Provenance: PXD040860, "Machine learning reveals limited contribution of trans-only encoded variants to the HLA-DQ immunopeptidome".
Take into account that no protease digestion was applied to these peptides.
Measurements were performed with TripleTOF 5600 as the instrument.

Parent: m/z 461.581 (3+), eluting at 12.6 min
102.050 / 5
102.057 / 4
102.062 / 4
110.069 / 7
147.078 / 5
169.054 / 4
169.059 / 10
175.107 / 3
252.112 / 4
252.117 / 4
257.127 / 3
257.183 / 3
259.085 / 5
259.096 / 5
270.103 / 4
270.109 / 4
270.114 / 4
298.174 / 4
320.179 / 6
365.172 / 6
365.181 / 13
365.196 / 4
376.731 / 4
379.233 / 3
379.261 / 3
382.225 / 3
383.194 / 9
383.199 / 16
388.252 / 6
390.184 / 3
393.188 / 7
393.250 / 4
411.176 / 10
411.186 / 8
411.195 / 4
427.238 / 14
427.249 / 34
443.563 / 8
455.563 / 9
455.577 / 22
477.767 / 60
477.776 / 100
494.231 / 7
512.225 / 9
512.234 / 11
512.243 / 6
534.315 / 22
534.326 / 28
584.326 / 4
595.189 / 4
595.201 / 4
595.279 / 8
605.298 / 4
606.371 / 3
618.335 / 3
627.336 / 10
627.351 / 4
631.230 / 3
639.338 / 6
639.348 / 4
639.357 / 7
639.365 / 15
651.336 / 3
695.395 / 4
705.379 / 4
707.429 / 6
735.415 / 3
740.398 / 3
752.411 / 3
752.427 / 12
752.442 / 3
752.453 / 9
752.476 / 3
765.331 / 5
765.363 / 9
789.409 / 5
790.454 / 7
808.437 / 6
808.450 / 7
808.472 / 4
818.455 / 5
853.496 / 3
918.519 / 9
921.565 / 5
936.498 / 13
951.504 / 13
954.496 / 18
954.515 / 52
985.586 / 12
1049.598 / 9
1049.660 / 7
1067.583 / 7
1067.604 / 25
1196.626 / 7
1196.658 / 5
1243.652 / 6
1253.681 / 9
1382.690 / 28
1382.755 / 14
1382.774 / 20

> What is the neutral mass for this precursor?
Neutral mass = 3 × (m/z − 1.00728) = 1381.721 Da.

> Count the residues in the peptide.
Its length is 12 residues.

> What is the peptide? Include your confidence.
1. EGEITTLNHKLQ (almost certain)

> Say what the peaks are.
a1 (102.057), imm. H (110.069), y1 (147.078), b2-H2O (169.059), y5 2+ (320.179), LNH internal (365.196), y6 2+ (376.731), y3 (388.252), b4-H2O (411.186), y7 2+ (427.249), precursor-H2O 3+ (455.577), y8 2+ (477.776), b5-H2O (512.234), y9 2+ (534.315), y11-H2O 2+ (618.335), y11 2+ (627.351), y5 (639.357), y6-NH3 (735.415), y6 (752.442), y7 (853.496), y8-H2O (936.498), y8 (954.515), y9-H2O (1049.598), y9 (1067.604), y10 (1196.658), y11 (1253.681)

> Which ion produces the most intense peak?
m/z 477.776 is y8 2+: the last 8 residues (TTLNHKLQ), charge 2+.

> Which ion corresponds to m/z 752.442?
Peak at m/z 752.442, assigned y6: the last 6 residues (LNHKLQ), charge 1+.

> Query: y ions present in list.
y1, y3, y5, y6, y7, y8, y9, y10 and y11.